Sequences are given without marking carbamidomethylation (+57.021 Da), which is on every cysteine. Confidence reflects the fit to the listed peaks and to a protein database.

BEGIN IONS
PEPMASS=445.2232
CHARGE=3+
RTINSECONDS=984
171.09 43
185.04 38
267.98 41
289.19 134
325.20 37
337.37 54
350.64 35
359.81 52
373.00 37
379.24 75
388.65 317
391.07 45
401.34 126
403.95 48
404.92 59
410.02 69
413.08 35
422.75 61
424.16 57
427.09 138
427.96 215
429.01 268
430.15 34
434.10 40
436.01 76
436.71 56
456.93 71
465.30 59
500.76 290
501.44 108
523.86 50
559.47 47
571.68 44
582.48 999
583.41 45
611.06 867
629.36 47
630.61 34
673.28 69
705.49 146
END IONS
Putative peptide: LGYAQKPGDDNR (prob. 99%)
Elemental formula: C56H88N18O20; Precursor error: +4.2 ppm; Matched intensity: 58%; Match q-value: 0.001; Organism: Trypanosoma brucei
Peak annotations: 171.09 b2+; 289.19 y2+; 388.65 y10+++; 401.34 y7++; 403.95 y3+; 465.30 y8++; 500.76 y9++; 582.48 y10++; 611.06 y11++; 673.28 y6+

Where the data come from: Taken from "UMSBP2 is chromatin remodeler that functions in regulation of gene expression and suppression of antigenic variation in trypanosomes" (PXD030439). The biological material was derived from Trypanosoma brucei. The protein sample was treated with trypsin for digestion. MS2 spectra: CID, acquired on LTQ Orbitrap. Fragment tolerance: 0.5 m/z.